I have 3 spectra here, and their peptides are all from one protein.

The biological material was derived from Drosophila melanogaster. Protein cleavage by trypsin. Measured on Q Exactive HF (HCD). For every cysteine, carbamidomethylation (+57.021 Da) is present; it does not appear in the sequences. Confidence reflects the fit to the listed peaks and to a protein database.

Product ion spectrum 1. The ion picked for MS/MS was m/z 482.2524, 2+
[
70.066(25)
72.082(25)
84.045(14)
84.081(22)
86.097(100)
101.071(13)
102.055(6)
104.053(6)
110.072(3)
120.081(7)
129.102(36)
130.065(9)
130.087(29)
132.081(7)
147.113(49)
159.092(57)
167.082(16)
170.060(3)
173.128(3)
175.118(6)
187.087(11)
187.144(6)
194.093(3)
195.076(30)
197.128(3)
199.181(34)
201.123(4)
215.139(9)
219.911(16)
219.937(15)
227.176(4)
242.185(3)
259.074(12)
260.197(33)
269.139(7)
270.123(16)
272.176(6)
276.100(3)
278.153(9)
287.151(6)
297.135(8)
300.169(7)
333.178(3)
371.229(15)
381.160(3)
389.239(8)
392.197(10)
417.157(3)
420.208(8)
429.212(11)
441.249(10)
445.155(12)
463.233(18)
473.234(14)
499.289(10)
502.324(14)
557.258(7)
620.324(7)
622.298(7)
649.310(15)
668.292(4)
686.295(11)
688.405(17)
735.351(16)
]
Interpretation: QM(ox)WLEIK (prob. 99%)
Fragment assignments: 147.11 (y1 +K) | 260.20 (y2 +I) | 389.24 (y3 +E) | 502.32 (y4 +L) | 688.41 (y5 +W) | 276.10 (b2 +QM(ox)) | 129.10 (y1-H2O) | 130.09 (y1-NH3) | 242.19 (y2-H2O) | 371.23 (y3-H2O) | 259.07 (b2-NH3) | 445.16 (b3-NH3) | 557.26 (b4-H2O) | 686.30 (b5-H2O) | 101.07 (a1) | 272.18 (internal WL-CO) | 300.17 (internal WL) | 429.21 (internal WLE) | 84.05 (imm(E-H2O)) | 84.08 (imm(K-NH3)) | 86.10 (imm(L/I)) | 102.06 (imm(E)) | 104.05 (imm(M)) | 159.09 (imm(W))

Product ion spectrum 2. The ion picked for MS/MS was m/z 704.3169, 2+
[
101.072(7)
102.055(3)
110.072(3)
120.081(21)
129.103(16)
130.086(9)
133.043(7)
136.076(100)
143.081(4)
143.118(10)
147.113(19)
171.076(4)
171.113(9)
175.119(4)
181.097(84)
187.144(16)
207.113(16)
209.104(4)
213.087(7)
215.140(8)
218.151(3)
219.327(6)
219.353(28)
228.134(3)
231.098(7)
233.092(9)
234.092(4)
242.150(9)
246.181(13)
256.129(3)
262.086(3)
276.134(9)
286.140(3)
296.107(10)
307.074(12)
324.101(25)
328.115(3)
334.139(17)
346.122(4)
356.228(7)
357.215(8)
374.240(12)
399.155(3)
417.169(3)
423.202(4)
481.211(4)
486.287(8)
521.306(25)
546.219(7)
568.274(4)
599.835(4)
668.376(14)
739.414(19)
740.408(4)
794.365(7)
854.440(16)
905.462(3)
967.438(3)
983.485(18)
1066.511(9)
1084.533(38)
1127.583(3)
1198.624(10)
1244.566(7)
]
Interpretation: YCTEDAFFQVK (prob. 99%)
Fragment assignments: 147.11 (y1 +K) | 246.18 (y2 +V) | 374.24 (y3 +Q) | 521.31 (y4 +F) | 668.38 (y5 +F) | 739.41 (y6 +A) | 854.44 (y7 +D) | 983.49 (y8 +E) | 1084.53 (y9 +T) | 1244.57 (y10 +C) | 324.10 (b2 +YC) | 129.10 (y1-H2O) | 130.09 (y1-NH3) | 356.23 (y3-H2O) | 357.22 (y3-NH3) | 1066.51 (y9-H2O) | 296.11 (a2) | 213.09 (internal TE-H2O) | 228.13 (internal QV) | 231.10 (internal TE) | 234.09 (internal CT-CO) | 262.09 (internal CT) | 276.13 (internal FQ) | 328.12 (internal TED-H2O) | 334.14 (internal DAF) | 346.12 (internal TED) | 423.20 (internal FFQ) | 481.21 (internal DAFF) | 101.07 (imm(Q)) | 102.06 (imm(E)) | 120.08 (imm(F)) | 133.04 (imm(C(cam))) | 136.08 (imm(Y))

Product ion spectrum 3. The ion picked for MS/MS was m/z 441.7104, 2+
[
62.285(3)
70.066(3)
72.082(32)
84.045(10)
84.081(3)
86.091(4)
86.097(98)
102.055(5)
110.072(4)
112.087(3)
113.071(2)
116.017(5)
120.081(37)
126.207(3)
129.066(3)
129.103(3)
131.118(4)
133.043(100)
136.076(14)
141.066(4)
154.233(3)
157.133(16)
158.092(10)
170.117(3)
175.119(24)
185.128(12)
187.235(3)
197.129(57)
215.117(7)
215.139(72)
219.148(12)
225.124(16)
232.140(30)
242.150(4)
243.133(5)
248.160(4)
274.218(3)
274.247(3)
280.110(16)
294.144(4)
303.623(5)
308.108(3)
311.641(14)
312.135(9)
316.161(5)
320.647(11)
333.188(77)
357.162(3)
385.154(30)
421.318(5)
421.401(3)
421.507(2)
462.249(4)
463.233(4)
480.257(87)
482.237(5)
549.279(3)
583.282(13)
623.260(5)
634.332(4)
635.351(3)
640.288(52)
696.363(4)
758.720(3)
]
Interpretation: ELCFTGR (prob. 99%)
Fragment assignments: 175.12 (y1 +R) | 232.14 (y2 +G) | 333.19 (y3 +T) | 480.26 (y4 +F) | 640.29 (y5 +C) | 320.65 (y5++) | 243.13 (b2 +EL) | 158.09 (y1-NH3) | 215.12 (y2-NH3) | 316.16 (y3-NH3) | 462.25 (y4-H2O) | 463.23 (y4-NH3) | 623.26 (y5-NH3) | 311.64 (y5-H2O++) | 312.14 (y5-NH3++) | 225.12 (b2-H2O) | 385.15 (b3-H2O) | 102.06 (a1) | 215.14 (a2) | 280.11 (internal CF-CO) | 308.11 (internal CF) | 84.05 (imm(E-H2O)) | 86.10 (imm(L/I)) | 112.09 (imm(R-NH3)) | 120.08 (imm(F)) | 133.04 (imm(C(cam)))

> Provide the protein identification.
Delta(3,5)-Delta(2,4)-dienoyl-CoA isomerase, mitochondrial (Dmel\CG9577, Q9W5W8).

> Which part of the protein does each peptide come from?
QMWLEIK (69-75), YCTEDAFFQVK (172-182), ELCFTGR (210-216).

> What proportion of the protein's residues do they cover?
Residue count: 25 covered of 312 total (8%).